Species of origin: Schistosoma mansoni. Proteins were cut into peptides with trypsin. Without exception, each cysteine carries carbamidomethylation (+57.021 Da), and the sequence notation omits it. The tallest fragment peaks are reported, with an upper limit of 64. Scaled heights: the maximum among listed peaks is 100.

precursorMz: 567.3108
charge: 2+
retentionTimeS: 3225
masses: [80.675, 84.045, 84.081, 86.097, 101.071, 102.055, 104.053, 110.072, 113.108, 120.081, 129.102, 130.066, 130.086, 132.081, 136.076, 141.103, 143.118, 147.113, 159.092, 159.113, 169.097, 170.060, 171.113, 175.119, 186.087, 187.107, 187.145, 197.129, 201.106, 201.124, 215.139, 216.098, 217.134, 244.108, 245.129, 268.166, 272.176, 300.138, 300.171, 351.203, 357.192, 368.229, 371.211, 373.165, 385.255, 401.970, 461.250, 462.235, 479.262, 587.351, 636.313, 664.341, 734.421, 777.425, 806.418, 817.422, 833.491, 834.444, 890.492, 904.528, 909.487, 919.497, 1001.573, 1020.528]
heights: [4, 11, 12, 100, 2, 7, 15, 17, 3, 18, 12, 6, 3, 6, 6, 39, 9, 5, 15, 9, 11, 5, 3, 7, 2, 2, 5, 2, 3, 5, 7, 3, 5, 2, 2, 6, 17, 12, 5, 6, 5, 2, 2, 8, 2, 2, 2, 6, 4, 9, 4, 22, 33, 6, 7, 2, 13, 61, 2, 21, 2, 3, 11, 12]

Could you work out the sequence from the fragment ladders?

The 2+ precursor at m/z 567.3108 corresponds to a neutral mass of 1132.607 Da.

Reading the y ions from the C-terminus, with water plus a proton (19.018) as the start:
y1 147.113: +128.095 = K
y3 351.203: +204.090 = a gap, perhaps F + G
y4 479.262: +128.059 = Q
y6 664.341: +185.079 = a gap, perhaps A + N, or G + Q
y7 777.425: +113.084 = L/I
y8 834.444: +57.019 = G
y9 1020.528: +186.084 = W
Remaining mass between the last y ion and MH+: 113.09 = L/I

The b series goes from the N-terminus, and its starting value is a proton (1.007):
b2 300.171: +299.164 = a gap, perhaps L/I + W
b3 357.192: +57.021 = G

The steps fix LWGL(185.079 Da)Q(204.090 Da)K, where a mass stands for residues that they leave open. I and L are not distinguished.

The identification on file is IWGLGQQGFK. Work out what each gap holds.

Gap 185.079 -> GQ (185.080)
Gap 204.090 -> GF (204.090)
The whole peptide comes to 1132.603 Da, against 1132.607 measured.

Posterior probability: 99%
Peak annotations:
86.097 immonium L/I
834.444 y8
664.341 y6
120.081 immonium F
272.176 a2
159.092 immonium W
1020.528 y9
129.102 y1-H2O
84.081 immonium K-NH3
84.045 immonium Q-NH3
143.118 int. GL-CO
351.203 y3
462.235 y4-NH3
777.425 y7
300.171 b2
147.113 y1
357.192 b3
479.262 y4
171.113 int. GL
130.086 y1-NH3
186.087 int. GQ
244.108 int. WG
101.071 immonium Q
461.250 y4-H2O
817.422 y8-NH3